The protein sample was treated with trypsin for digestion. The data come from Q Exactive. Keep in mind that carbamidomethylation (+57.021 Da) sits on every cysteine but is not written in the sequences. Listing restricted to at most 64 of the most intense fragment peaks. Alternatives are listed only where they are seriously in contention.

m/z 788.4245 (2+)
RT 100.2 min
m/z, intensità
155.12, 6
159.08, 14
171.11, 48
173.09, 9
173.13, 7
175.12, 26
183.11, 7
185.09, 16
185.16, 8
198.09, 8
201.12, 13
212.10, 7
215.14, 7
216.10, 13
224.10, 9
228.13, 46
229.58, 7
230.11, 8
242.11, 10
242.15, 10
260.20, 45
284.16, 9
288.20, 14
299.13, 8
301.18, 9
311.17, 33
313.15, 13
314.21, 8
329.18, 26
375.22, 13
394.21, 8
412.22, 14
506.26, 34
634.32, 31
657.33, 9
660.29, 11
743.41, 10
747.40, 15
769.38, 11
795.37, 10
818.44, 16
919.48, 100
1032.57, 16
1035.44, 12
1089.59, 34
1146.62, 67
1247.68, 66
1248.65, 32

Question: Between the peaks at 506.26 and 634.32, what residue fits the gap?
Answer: Here the gap is 128.06, a match for glutamine (Q) with its residue mass of 128.06.

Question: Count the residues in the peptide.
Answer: 16 residues long.

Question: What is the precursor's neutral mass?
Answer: The neutral mass is 1574.834 Da, from (m/z − 1.00728) × 2.

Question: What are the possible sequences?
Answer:
1) VAGTTGGITALQMDIK [0.99]

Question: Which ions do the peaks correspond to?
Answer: 919.48 y8, 1146.62 y11, 171.11 b2, 228.13 b3, 260.20 y2, 1089.59 y10, 506.26 y4, 311.17 b4-H2O, 634.32 y5, 329.18 b4, 1032.57 y9, 818.44 y7, 747.40 y6, 159.08 internal-GT, 412.22 b5-H2O, 216.10 internal-TGG, 375.22 y3, 242.15 internal-LQ, 173.09 internal-TA, 301.18 a4, 198.09 internal-TGG-H2O, 230.11 internal-AGT, 215.14 internal-IT, 212.10 internal-AGT-H2O

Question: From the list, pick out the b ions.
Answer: b2, b3 and b4.

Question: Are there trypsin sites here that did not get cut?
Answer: Zero missed sites.